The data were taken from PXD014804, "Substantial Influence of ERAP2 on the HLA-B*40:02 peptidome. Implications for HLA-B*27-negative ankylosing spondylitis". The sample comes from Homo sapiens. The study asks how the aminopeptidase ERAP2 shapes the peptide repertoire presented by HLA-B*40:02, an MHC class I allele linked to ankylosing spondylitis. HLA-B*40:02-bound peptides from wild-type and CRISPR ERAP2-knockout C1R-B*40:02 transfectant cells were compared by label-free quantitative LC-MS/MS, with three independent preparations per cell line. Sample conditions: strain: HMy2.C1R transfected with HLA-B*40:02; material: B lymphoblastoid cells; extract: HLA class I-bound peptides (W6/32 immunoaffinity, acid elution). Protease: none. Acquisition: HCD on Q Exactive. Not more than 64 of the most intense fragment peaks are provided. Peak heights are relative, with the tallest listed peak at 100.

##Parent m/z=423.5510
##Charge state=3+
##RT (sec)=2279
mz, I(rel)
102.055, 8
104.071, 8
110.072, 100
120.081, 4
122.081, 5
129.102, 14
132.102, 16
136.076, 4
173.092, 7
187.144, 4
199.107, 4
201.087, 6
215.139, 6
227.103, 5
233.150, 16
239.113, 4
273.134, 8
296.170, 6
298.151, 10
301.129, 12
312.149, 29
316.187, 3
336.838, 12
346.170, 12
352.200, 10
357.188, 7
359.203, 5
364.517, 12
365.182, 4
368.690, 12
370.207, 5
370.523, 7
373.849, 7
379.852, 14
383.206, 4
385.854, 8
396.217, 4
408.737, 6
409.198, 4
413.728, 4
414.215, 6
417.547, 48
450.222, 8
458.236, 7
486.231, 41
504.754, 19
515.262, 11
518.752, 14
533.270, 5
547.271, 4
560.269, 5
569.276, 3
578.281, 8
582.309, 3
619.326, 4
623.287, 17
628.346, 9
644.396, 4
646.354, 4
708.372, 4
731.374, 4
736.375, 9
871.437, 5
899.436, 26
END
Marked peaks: y1 +L = 132.10, y2 +T = 233.15, y3 +H = 370.21, y4 +Y = 533.27, y5 +L = 646.35, b3 +REA = 357.19, b4 +E = 486.23, b5 +H = 623.29, b5²⁺ = 312.15, b6 +L = 736.38, b6²⁺ = 368.69, b7 +Y = 899.44, b7²⁺ = 450.22, b8²⁺ +H = 518.75, b9²⁺ +T = 569.28, y2-H2O = 215.14, y3-H2O = 352.20, y4-H2O = 515.26, y5-H2O = 628.35, y6-H2O²⁺ = 383.21, b9-H2O²⁺ = 560.27, a4 = 458.24, a7 = 871.44, prec-H2O³⁺ = 417.55, int. EA-CO = 173.09, int. EA = 201.09, int. HT = 239.11, int. YH-CO = 273.13, int. YH = 301.13, int. HLY = 414.22, imm. E = 102.06, imm. H = 110.07, imm. Y = 136.08
Leading candidate: REAEHLYHTL
Estimated probability: 99%
PTMs: none; Chemical formula: C56H85N17O17; Precursor error: +0.2 ppm; Bond coverage: 7 of 9; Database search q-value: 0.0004; Taxon: Homo sapiens; Precursor neutral mass: 1267.631 Da; Stretches of unproven order: R1-A3